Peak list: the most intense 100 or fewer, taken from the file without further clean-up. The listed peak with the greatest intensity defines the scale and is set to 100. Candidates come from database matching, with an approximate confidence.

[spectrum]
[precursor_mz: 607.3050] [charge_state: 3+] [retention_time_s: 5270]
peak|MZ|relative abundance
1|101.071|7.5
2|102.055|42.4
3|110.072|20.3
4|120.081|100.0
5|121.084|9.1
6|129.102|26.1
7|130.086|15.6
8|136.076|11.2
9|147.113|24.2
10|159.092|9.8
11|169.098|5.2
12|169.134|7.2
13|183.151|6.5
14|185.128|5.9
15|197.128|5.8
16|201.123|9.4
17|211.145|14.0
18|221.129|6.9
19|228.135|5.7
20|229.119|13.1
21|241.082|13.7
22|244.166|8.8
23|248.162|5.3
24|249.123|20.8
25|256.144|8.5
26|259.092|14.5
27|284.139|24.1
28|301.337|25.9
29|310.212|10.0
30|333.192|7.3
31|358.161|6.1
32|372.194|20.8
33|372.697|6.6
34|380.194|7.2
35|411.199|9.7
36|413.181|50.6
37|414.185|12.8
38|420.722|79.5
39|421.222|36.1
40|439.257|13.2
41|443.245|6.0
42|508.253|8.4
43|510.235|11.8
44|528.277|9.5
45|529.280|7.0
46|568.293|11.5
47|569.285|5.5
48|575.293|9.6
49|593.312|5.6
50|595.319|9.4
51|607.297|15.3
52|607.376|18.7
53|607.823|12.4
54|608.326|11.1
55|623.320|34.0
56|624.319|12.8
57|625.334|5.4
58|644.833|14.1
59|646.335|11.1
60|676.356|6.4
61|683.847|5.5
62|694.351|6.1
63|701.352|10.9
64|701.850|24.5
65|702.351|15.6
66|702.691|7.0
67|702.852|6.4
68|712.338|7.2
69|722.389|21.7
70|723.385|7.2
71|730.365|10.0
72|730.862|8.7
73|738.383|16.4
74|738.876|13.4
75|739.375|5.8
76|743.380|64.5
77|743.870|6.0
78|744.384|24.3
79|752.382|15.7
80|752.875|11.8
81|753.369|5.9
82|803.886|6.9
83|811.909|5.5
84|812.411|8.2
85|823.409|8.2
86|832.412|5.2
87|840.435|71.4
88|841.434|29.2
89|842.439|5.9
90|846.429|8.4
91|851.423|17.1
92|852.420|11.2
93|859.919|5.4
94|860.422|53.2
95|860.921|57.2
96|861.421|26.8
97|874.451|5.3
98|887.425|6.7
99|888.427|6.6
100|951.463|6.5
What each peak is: [(147.113, "y1 +K"), (333.192, "y2 +W"), (575.293, "y4 +NQ"), (646.335, "y5 +A"), (743.380, "y6 +P"), (372.194, "y6^2"), (840.435, "y7 +P"), (420.722, "y7^2"), (284.139, "b2 +PW"), (413.181, "b3 +E"), (510.235, "b4 +P"), (623.320, "b5 +L"), (722.389, "b6 +V"), (851.423, "b7 +E"), (129.102, "y1-18"), (130.086, "y1-17"), (823.409, "y7-17"), (951.463, "y8-18"), (256.144, "a2"), (595.319, "a5"), (310.212, "int. PLV"), (358.161, "int. VEE"), (380.194, "int. PPAN"), (411.199, "int. PANQ"), (439.257, "int. EPLV"), (508.253, "int. PPANQ"), (568.293, "int. PLVEE"), (101.071, "imm Q"), (102.055, "imm E"), (159.092, "imm W"), (372.697, "y6^2 13C"), (414.185, "b3 13C"), (421.222, "y7^2 13C"), (624.319, "b5 13C"), (744.384, "y6 13C"), (841.434, "y7 13C"), (842.439, "y7 13C2"), (852.420, "b7 13C")]
Matches:
- PWEPLVEEPPANQWK, 0.99
Elemental formula: C86H122N20O24 | Calculated mass: 1818.8941 Da | Share of listed intensity explained: 49% | Backbone bonds with an ion: 12 of 14 | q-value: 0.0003 | Species: Mus musculus | Precursor neutral mass: 1818.893 Da | Order not shown by the fragments: P1-W2, N12-Q13

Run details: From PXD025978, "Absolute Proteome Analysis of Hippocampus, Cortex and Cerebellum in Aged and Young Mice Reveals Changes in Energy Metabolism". Organism: Mus musculus. Sample details: strain: C57BL/10J; extract: SDS lysate, MED FASP LysC and trypsin digest. Cleaved with trypsin. The measurements used Q Exactive HF as the mass spectrometer and HCD for fragmentation.